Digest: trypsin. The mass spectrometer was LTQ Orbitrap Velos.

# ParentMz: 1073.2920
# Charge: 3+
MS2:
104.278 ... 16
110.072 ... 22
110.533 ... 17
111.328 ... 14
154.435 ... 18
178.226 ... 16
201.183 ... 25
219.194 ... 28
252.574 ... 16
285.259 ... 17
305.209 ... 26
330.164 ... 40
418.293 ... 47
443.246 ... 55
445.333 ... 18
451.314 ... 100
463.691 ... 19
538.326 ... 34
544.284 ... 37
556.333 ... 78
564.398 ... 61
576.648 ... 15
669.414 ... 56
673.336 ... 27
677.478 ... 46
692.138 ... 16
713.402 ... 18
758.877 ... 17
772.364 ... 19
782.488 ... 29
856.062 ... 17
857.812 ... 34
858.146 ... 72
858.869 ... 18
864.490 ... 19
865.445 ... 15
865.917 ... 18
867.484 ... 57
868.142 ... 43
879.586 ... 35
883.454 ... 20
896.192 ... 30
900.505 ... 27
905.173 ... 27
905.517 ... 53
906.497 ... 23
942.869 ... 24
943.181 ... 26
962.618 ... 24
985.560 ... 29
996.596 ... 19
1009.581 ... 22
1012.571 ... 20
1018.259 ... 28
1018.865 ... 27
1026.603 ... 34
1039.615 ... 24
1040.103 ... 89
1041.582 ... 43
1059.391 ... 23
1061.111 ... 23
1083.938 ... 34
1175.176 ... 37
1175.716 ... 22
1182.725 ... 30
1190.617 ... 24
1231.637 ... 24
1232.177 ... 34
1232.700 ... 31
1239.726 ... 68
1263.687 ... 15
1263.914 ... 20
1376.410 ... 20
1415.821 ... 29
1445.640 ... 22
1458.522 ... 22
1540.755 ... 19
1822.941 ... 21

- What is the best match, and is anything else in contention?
  LSELLLLDVTPLSLGLETAGGVM(ox)TTLIK(itraq8) (very high, 99%)

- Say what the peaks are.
  451.314 -> y1; 556.333 -> b5; 1239.726 -> y9; 564.398 -> y2; 669.414 -> b6; 443.246 -> b4; 677.478 -> y3; 330.164 -> b3; 879.586 -> y5; 1026.603 -> y6; 538.326 -> b5-H2O; 1182.725 -> y8; 782.488 -> b7; 305.209 -> cleaved tag; 962.618 -> y6-CH4SO; 1061.111 -> y18^2+; 1175.716 -> y9-CH4SO; 1009.581 -> y6-NH3; 1012.571 -> y17^2+; 996.596 -> b9

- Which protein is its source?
  Protein heat shock protein Hsp70 (HSP70A, B7FQ84), residues 390 to 417.

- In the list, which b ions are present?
  b3, b4, b5, b6, b7 and b9.